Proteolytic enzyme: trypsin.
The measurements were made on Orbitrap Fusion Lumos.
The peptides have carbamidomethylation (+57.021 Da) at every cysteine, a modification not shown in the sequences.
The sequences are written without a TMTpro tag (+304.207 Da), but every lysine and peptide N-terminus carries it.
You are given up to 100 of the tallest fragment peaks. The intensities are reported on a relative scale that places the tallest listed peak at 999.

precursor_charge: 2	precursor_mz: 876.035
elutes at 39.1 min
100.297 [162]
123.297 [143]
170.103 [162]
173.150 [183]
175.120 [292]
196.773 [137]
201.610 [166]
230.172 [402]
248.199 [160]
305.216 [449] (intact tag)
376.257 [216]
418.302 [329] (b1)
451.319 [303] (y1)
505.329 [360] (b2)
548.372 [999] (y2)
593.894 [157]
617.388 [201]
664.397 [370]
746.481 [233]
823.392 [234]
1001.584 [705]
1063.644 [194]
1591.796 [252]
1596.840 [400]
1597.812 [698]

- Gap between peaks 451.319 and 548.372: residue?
  Peak-to-peak difference 97.053; matches proline (P), residue mass 97.053.

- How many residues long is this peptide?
  Number of residues: 10.

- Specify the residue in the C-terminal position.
  Lysine (K)

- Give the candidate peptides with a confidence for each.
  LSLQESQLPK - 99%

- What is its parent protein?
  Pleckstrin homology domain-containing family A member 1 (Plekha1, Q8BUL6), residues 374 to 383.

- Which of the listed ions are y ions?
  y1 and y2.

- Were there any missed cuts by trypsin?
  No, none.